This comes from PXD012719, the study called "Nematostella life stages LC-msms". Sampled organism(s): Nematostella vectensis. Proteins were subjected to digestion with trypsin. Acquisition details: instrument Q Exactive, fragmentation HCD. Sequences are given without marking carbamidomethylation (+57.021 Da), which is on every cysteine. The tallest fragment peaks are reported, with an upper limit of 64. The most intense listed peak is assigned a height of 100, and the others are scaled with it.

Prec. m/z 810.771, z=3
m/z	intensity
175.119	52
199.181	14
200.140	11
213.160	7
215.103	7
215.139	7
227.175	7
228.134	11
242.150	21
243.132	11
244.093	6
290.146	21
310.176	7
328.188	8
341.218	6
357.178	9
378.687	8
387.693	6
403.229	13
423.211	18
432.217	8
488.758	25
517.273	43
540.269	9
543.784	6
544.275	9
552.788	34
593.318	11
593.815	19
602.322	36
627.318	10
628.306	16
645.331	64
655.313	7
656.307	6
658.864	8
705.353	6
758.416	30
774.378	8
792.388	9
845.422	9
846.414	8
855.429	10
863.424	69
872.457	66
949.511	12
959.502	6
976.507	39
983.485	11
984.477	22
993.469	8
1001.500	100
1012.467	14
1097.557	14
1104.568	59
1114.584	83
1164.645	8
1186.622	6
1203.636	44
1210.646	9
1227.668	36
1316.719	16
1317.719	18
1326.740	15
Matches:
1. KFDVNTSAIQVLIENIQNLDR (confidence 99%)
Modified residues: none
Chemical formula: C106H176N30O35
Calculated mass: 2429.2914 Da
Share of listed intensity explained: 90%
Protein match: Clathrin heavy chain (NEMVEDRAFT_v1g163153, A7RVC0)
Position in protein: 1075-1095
Taxon: Nematostella vectensis
Neutral mass: 2429.291 Da
Stretches of unproven order: K1-T6
Explained peaks:
175.119	52	y1
199.181	14	int. LI-CO
200.140	11	int. QV-CO
213.160	7	int. VL
215.103	7	int. DV
215.139	7	int. IE-CO
227.175	7	int. LI
228.134	11	int. QV
242.150	21	int. IQ
243.132	11	int. IE
244.093	6	int. EN
290.146	21	y2
310.176	7	none
328.188	8	none
341.218	6	int. IQV
357.178	9	int. IEN
378.687	8	none
387.693	6	b7-H2O++
403.229	13	y3
423.211	18	b8-H2O++
432.217	8	b8++
488.758	25	b9++
517.273	43	y4
540.269	9	none
543.784	6	b10-H2O++
544.275	9	b10-NH3++
552.788	34	b10++
593.318	11	b11-H2O++
593.815	19	none
602.322	36	b11++
627.318	10	y5-H2O
628.306	16	y5-NH3
645.331	64	y5
655.313	7	none
656.307	6	none
658.864	8	b12++
705.353	6	b6
758.416	30	y6
774.378	8	b7-H2O
792.388	9	b7
845.422	9	b8-H2O
846.414	8	none
855.429	10	y7-NH3
863.424	69	b8
872.457	66	y7
949.511	12	none
959.502	6	none
976.507	39	b9
983.485	11	y8-H2O
984.477	22	y8-NH3
993.469	8	none
1001.500	100	y8
1012.467	14	none
1097.557	14	y9-NH3
1104.568	59	b10
1114.584	83	y9
1164.645	8	none
1186.622	6	none
1203.636	44	b11
1210.646	9	y10-NH3
1227.668	36	y10
1316.719	16	b12
1317.719	18	b12 isotope
1326.740	15	y11